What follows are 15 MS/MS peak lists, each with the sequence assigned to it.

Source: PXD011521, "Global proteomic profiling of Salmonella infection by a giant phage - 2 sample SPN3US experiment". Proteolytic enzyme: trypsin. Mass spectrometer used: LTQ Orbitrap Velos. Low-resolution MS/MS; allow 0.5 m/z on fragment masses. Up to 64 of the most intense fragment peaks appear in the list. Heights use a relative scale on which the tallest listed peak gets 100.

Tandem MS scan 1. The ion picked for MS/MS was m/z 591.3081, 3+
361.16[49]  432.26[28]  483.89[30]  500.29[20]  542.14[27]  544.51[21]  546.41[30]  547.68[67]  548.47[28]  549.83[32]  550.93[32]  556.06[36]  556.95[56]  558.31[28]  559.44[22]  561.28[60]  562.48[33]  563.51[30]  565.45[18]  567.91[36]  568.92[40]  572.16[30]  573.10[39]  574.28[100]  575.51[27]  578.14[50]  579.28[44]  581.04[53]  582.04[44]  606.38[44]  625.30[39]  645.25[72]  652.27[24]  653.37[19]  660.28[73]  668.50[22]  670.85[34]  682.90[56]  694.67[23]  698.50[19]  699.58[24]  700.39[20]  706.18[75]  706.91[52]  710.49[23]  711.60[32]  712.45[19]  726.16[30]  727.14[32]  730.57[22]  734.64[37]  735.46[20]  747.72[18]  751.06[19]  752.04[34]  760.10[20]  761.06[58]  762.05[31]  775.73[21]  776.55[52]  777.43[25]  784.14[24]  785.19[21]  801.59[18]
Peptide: GLTNDALNVTLVEAGER
Certainty: 0.90
Matched peaks: 660.28 -> y6; 561.28 -> y5; 556.95 -> b11++; 361.16 -> y3; 606.38 -> b12++; 670.85 -> b13++; 572.16 -> b6; 432.26 -> y4; 544.51 -> y10++; 500.29 -> b10++; 751.06 -> y14++; 801.59 -> y15++

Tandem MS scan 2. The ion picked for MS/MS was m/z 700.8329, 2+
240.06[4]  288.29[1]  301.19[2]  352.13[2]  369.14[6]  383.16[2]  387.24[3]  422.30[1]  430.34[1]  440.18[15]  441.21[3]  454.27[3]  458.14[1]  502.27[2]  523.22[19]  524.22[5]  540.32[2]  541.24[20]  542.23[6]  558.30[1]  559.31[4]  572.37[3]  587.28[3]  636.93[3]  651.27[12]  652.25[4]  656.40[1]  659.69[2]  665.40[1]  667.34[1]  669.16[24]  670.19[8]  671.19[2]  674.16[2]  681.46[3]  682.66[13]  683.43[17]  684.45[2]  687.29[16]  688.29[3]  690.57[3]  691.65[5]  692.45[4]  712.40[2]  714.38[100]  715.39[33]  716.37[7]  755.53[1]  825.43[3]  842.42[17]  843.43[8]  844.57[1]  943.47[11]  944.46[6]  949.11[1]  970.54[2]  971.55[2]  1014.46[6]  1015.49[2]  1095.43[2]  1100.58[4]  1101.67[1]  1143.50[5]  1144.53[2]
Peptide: EQEATQPDDVIR
Certainty: 0.99
Matched peaks: 714.38 -> y6; 715.39 -> y6 isotope; 669.16 -> b6-H2O; 541.24 -> b5-H2O; 842.42 -> y7; 687.29 -> b6; 440.18 -> b4-H2O; 943.47 -> y8; 843.43 -> y7 isotope; 369.14 -> b3-H2O; 944.46 -> y8 isotope; 1143.50 -> y10; 240.06 -> b2-H2O; 559.31 -> b5; 688.29 -> b6 isotope; 572.37 -> y10++; 825.43 -> y7-NH3; 1144.53 -> y10 isotope; 502.27 -> y4

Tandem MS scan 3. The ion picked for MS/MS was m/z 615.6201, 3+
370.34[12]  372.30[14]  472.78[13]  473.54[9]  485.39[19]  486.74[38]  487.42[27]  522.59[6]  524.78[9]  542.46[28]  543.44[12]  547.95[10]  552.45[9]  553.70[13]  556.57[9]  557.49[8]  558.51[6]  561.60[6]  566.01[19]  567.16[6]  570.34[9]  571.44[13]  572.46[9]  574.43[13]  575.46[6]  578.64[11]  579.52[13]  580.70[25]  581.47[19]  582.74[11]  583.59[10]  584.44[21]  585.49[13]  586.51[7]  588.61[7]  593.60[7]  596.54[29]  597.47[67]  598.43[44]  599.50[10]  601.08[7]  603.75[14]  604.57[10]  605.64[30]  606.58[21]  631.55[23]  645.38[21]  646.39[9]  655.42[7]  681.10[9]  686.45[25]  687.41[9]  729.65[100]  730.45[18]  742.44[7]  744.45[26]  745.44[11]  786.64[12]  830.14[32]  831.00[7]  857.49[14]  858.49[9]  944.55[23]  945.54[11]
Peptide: GESNPVTGNTC(+57.02)DNVKPR
Certainty: 0.90
Matched peaks: 729.65 -> y13++; 486.74 -> y13+++; 830.14 -> y15++; 580.70 -> y10++; 631.55 -> y11++; 786.64 -> y14++; 552.45 -> y9++; 681.10 -> y12++; 742.44 -> b8

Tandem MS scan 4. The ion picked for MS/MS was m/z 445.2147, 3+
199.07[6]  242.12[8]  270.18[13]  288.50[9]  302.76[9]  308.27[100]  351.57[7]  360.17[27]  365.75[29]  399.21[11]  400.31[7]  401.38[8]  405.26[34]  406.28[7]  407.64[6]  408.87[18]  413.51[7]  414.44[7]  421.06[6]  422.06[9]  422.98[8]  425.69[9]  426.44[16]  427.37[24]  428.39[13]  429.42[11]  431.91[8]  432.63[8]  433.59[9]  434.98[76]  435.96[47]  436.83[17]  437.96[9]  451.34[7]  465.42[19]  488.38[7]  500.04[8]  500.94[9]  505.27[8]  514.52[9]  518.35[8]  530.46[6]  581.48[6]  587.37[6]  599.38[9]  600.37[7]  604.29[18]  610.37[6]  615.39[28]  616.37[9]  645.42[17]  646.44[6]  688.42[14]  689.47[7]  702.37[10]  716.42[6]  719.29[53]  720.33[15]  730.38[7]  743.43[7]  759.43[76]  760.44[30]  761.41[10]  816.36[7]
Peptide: FQNDVDPIETR
Certainty: 0.99
Matched peaks: 308.27 -> y5++; 719.29 -> b6; 405.26 -> y3; 365.75 -> y6++; 615.39 -> y5; 360.17 -> b6++; 465.42 -> b8++; 408.87 -> b7++; 604.29 -> b5; 720.33 -> b6 isotope; 302.76 -> b5++; 616.37 -> y5 isotope; 505.27 -> b4; 518.35 -> y4; 816.36 -> b7; 406.28 -> y3 isotope; 730.38 -> y6

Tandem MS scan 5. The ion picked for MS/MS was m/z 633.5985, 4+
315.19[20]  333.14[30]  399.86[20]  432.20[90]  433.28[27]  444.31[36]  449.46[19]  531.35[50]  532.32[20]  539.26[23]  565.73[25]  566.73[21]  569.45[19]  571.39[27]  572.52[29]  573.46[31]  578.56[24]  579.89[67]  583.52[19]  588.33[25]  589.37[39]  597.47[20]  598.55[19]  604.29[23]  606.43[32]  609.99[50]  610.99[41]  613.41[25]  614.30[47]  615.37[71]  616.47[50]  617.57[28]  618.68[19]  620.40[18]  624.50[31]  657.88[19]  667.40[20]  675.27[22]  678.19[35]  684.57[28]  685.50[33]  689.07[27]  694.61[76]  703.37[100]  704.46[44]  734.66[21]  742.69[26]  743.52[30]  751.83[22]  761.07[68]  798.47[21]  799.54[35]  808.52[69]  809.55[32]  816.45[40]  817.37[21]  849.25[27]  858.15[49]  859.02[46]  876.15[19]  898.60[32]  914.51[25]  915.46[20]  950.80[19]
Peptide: TMVDDLKNQLGSTVIVLATVVEGK via the M+1 peak
Certainty: 0.90
Matched peaks: 703.37 -> y7; 432.20 -> y4; 808.52 -> b15++; 579.89 -> b10++; 531.35 -> y5; 858.15 -> b16++; 704.46 -> y7 isotope; 816.45 -> y8; 333.14 -> y3; 433.28 -> y4 isotope; 914.51 -> b17++; 751.83 -> b14++; 675.27 -> b6; 798.47 -> y8-H2O or y16-H2O++; 817.37 -> y8 isotope; 532.32 -> y5 isotope

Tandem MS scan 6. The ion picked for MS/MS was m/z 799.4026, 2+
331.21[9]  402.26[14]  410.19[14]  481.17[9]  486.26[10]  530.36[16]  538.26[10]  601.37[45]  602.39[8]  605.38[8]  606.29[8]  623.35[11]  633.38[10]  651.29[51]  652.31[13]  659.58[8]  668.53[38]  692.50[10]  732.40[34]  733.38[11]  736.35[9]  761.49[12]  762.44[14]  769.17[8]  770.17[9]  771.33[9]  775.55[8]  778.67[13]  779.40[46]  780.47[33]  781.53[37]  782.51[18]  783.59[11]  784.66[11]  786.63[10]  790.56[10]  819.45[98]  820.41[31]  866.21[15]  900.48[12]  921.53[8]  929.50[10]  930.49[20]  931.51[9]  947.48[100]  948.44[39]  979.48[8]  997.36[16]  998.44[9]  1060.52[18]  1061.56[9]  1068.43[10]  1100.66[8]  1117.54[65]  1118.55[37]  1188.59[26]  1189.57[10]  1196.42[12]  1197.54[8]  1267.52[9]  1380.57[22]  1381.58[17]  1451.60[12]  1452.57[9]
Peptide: FDFAGLQSMAQALAK
Certainty: 0.99
Matched peaks: 947.48 -> y9; 819.45 -> y8; 1117.54 -> y11; 651.29 -> b6; 779.40 -> b7; 601.37 -> y6; 948.44 -> y9 isotope; 668.53 -> y13++; 1118.55 -> y11 isotope; 732.40 -> y7; 820.41 -> y8 isotope; 1188.59 -> y12; 1380.57 -> b13; 930.49 -> y9-NH3; 1060.52 -> y10; 1381.58 -> b13 isotope; 997.36 -> b9; 530.36 -> y5; 402.26 -> y4; 410.19 -> b3; 652.31 -> b6 isotope; 1451.60 -> b14; 1196.42 -> b11; 733.38 -> y7 isotope; 623.35 -> a6; 1189.57 -> y12 isotope; 633.38 -> b6-H2O; 790.56 -> precursor-H2O++; 538.26 -> b5; 1068.43 -> b10; 929.50 -> y9-H2O; 481.17 -> b4; 1452.57 -> b14 isotope; 998.44 -> b9 isotope; 331.21 -> y3; 1267.52 -> b12; 931.51 -> y9-NH3 isotope; 1061.56 -> y10 isotope; 602.39 -> y6 isotope; 1197.54 -> b11 isotope; 979.48 -> b9-H2O; 659.58 -> y13-H2O++

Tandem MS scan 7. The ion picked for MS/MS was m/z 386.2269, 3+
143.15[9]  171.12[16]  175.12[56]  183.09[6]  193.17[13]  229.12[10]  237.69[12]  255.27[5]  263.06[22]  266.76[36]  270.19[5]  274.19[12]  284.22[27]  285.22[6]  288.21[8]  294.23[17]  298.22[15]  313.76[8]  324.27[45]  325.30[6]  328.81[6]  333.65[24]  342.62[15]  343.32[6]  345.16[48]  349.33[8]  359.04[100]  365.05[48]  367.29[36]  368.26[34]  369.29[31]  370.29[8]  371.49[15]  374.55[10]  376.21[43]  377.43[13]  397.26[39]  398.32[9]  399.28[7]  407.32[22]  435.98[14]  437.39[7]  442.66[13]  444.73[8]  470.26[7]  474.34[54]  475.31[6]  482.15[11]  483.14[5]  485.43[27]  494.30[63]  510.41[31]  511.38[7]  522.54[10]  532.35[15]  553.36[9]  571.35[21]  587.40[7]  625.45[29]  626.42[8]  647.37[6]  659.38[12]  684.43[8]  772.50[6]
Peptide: IGLLLDM(+15.99)PLR
Certainty: 0.99
Matched peaks: 175.12 -> y1; 324.27 -> y5++; 397.26 -> b4; 367.29 -> y3-H2O; 266.76 -> y4++; 510.41 -> b5; 625.45 -> b6; 284.22 -> b3; 171.12 -> b2; 532.35 -> y4; 193.17 -> y3++; 522.54 -> y9++; 398.32 -> b4 isotope; 143.15 -> a2; 626.42 -> b6 isotope; 288.21 -> y2; 437.39 -> y7++; 511.38 -> b5 isotope; 647.37 -> y5; 772.50 -> b7; 270.19 -> y2-H2O

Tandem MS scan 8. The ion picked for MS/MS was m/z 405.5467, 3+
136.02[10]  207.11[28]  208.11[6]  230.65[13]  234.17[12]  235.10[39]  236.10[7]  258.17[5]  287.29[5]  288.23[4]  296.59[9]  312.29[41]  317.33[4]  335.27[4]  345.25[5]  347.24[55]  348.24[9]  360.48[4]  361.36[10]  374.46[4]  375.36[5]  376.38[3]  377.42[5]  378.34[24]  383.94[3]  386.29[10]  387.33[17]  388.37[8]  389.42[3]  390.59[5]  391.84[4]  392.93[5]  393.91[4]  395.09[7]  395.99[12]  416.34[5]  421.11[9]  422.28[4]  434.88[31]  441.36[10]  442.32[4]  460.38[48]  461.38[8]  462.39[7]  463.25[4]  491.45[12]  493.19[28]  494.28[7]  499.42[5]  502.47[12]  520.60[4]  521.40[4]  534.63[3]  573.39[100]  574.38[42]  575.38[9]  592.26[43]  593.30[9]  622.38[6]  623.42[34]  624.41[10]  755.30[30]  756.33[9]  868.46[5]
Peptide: FESEVYILSK
Certainty: 0.98
Matched peaks: 347.24 -> y3; 460.38 -> y4; 592.26 -> b5; 312.29 -> y5++; 623.42 -> y5; 434.88 -> b7++; 755.30 -> b6; 493.19 -> b4; 378.34 -> b6++; 230.65 -> y4++; 491.45 -> b8++; 234.17 -> y2; 624.41 -> y5 isotope; 136.02 -> imm(Y); 756.33 -> b6 isotope; 593.30 -> b5 isotope; 296.59 -> b5++; 461.38 -> y4 isotope; 494.28 -> b4 isotope; 868.46 -> b7

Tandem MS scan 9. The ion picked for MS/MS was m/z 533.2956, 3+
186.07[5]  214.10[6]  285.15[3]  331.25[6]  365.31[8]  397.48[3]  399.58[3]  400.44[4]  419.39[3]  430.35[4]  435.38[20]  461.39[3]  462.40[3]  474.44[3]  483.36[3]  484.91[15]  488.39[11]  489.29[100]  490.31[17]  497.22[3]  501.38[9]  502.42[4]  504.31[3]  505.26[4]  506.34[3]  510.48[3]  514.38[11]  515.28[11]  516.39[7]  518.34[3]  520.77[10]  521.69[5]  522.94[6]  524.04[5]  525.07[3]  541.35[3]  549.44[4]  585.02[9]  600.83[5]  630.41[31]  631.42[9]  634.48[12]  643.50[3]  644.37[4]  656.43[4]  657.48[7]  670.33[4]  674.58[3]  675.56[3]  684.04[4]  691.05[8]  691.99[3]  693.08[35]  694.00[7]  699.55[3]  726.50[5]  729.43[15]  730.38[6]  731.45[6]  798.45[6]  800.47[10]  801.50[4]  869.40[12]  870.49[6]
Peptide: NVALEEQAIEAVLAK
Certainty: 0.99
Matched peaks: 693.08 -> y13++; 630.41 -> y6; 484.91 -> b9++; 634.48 -> b12++; 501.38 -> y5; 631.42 -> y6 isotope; 585.02 -> b11++; 691.05 -> b13++; 657.48 -> y12++; 331.25 -> y3; 214.10 -> b2; 600.83 -> y11++; 430.35 -> y4; 502.42 -> y5 isotope; 656.43 -> b6; 285.15 -> b3

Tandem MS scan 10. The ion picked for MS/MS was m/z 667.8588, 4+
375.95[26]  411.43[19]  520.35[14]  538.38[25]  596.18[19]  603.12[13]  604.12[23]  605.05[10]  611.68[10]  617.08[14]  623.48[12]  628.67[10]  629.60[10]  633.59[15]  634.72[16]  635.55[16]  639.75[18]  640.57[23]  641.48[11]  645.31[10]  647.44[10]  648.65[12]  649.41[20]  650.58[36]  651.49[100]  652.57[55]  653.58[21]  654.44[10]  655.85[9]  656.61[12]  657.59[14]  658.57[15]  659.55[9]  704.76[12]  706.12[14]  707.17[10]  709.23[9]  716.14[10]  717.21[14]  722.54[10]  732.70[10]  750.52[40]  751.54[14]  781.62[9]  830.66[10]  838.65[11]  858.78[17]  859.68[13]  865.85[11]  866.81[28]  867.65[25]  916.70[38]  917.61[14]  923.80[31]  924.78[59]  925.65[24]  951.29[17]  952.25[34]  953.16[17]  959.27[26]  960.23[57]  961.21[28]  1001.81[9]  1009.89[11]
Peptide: HITSVLVADGDQLLGVLHM(+15.99)HDLLR
Certainty: 0.90
Matched peaks: 651.49 -> b6; 924.78 -> y16++; 960.23 -> y17++; 652.57 -> b6 isotope; 750.52 -> b7; 375.95 -> b7++; 538.38 -> b5; 520.35 -> b5-H2O; 751.54 -> b7 isotope; 717.21 -> y12++; 838.65 -> y14++; 1009.89 -> y18++

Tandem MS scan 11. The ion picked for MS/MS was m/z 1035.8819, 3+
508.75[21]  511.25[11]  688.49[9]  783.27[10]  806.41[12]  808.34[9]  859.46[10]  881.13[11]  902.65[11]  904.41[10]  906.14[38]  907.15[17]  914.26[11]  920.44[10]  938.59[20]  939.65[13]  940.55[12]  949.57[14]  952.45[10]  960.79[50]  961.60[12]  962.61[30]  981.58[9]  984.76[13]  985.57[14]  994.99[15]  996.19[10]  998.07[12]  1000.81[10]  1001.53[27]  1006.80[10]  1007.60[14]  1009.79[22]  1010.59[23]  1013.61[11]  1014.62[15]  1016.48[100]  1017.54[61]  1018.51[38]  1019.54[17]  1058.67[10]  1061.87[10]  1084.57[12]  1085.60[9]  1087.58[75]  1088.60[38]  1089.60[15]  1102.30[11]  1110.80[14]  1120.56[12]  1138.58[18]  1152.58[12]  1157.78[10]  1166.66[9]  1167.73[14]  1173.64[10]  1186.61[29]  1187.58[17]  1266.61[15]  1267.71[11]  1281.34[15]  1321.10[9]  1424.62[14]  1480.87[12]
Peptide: AWGPVGSGLLSIQGTSFNFVAPLIM(+15.99)GGTALK
Certainty: 0.90
Matched peaks: 1016.48 -> y10; 1087.58 -> y11; 1017.54 -> y10 isotope; 960.79 -> b19++; 1088.60 -> y11 isotope; 1186.61 -> y12; 508.75 -> y10++; 938.59 -> b10; 1138.58 -> b12; 1187.58 -> y12 isotope; 1266.61 -> b13; 1424.62 -> b15 or y29++; 939.65 -> b10 isotope; 984.76 -> y19++; 1084.57 -> y21++; 806.41 -> y8; 1120.56 -> b12-H2O; 1267.71 -> b13 isotope; 511.25 -> b5; 920.44 -> y18++ or b10-H2O

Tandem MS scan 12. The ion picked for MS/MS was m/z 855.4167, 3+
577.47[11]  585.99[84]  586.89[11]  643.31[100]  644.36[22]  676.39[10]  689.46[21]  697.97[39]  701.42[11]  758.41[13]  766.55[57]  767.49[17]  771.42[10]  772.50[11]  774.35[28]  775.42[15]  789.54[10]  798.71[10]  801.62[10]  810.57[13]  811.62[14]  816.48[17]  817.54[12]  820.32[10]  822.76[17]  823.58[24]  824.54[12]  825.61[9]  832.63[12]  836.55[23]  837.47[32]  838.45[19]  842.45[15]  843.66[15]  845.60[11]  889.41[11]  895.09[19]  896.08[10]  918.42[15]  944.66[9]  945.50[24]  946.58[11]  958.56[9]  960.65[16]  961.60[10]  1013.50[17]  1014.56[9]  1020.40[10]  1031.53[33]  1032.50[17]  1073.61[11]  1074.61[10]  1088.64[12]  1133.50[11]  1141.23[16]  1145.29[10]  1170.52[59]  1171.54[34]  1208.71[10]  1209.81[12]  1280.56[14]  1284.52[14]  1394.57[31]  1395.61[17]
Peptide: SPVNDHPLC(+57.02)LFNPQEDAQILEK
Certainty: 0.99
Matched peaks: 643.31 -> y11++; 585.99 -> y10++; 1170.52 -> y10; 697.97 -> b12++; 1171.54 -> y10 isotope; 1394.57 -> b12; 945.50 -> y8; 816.48 -> y7; 1395.61 -> b12 isotope; 1141.23 -> y19++; 842.45 -> b8-H2O; 1284.52 -> y11; 1280.56 -> b11; 810.57 -> b14++; 1209.81 -> b21++; 1088.64 -> b19++; 817.54 -> y7 isotope; 1133.50 -> b10; 1073.61 -> y9; 946.58 -> y8 isotope; 701.42 -> y6; 1020.40 -> b9; 1145.29 -> b20++

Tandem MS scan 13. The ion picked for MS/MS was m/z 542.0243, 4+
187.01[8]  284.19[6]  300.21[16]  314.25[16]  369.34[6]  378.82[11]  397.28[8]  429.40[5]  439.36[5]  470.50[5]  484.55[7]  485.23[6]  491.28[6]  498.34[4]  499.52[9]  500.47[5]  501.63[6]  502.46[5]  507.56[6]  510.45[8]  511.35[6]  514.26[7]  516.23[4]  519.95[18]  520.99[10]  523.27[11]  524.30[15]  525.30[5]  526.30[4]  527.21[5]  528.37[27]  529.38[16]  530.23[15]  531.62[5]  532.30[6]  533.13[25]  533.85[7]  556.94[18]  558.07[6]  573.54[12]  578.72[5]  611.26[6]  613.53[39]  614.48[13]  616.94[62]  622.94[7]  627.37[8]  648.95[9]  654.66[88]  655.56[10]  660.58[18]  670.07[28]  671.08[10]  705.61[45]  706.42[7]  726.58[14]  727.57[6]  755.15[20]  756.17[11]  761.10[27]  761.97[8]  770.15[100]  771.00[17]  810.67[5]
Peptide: DAINNVETYFEQRPDLLK
Certainty: 0.90
Matched peaks: 770.15 -> y12++; 654.66 -> y10++ or y16-H2O+++; 705.61 -> y11++; 528.37 -> b5; 761.10 -> y12-H2O++; 660.58 -> y16+++; 300.21 -> b3; 573.54 -> y9++; 648.95 -> b11++; 627.37 -> b6

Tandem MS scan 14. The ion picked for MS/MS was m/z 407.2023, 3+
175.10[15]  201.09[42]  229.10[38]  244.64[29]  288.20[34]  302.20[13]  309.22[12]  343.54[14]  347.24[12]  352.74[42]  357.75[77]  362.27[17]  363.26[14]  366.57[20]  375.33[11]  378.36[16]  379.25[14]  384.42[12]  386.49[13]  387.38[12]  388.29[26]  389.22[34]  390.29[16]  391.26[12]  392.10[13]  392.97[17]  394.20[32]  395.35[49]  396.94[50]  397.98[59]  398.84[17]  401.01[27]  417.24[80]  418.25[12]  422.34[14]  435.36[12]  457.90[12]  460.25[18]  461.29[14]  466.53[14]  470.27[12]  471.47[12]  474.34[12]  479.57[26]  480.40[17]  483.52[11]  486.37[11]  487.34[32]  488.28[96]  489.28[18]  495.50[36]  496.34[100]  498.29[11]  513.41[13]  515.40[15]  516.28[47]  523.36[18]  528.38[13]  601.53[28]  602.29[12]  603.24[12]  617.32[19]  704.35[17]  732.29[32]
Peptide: DLGMVSEAELR
Certainty: 0.99
Matched peaks: 496.34 -> y9++; 488.28 -> y4; 417.24 -> y3; 357.75 -> b7-H2O++; 516.28 -> b5; 201.09 -> a2; 352.74 -> y6++; 229.10 -> b2; 288.20 -> y2; 732.29 -> b7; 617.32 -> y5; 523.36 -> b10++; 489.28 -> y4 isotope; 704.35 -> y6; 175.10 -> y1; 302.20 -> b6++; 470.27 -> y4-H2O; 309.22 -> y5++; 418.25 -> y3 isotope; 603.24 -> b6

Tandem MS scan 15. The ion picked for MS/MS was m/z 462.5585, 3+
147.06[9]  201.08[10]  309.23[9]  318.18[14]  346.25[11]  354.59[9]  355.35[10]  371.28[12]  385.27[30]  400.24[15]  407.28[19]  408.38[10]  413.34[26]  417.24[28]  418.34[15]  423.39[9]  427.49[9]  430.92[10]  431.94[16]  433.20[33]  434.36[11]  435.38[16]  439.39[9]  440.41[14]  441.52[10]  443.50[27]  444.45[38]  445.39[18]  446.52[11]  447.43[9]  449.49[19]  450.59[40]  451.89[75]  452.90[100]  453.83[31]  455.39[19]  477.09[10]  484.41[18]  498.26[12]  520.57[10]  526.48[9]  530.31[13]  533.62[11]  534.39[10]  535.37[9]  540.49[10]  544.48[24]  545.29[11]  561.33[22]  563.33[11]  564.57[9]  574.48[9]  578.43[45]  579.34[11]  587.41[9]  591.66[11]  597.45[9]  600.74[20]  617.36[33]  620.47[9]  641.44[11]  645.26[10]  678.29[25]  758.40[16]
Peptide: NALTYDFQSAQK
Certainty: 0.90
Matched peaks: 433.20 -> y4; 413.34 -> b7++; 678.29 -> b6; 544.48 -> y9++; 561.33 -> y5; 600.74 -> y10++; 400.24 -> b4; 434.36 -> y4 isotope; 346.25 -> y3; 563.33 -> b5; 620.47 -> b11++; 354.59 -> y6++; 147.06 -> y1